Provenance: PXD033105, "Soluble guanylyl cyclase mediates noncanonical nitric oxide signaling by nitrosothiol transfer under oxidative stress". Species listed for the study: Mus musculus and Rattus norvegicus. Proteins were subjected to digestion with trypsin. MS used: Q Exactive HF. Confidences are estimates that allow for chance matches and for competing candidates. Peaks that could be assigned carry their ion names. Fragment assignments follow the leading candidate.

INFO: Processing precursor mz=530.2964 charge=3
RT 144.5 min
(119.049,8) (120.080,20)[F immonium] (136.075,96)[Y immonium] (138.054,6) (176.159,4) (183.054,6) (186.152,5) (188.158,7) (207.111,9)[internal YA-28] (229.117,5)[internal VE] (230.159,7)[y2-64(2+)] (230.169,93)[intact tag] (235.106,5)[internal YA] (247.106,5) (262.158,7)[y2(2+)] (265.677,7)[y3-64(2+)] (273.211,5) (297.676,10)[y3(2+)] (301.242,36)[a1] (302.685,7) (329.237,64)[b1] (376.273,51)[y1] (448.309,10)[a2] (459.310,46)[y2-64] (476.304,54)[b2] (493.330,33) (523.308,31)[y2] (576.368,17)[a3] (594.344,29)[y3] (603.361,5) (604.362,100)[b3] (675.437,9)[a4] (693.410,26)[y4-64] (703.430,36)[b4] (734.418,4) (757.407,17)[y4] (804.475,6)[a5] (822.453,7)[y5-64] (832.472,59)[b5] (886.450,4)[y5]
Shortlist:
  [TMT6plex]-VFQVEYAM[Oxidation]K[TMT6plex] | very high
Elemental formula: C68[13C]8H119N13[15N]2O19S | Precursor error: -3.9 ppm | Share of listed intensity explained: 90% | Bond coverage: 8 of 8 | Observed mass: 1587.867 Da | Residues whose order the peaks leave open: none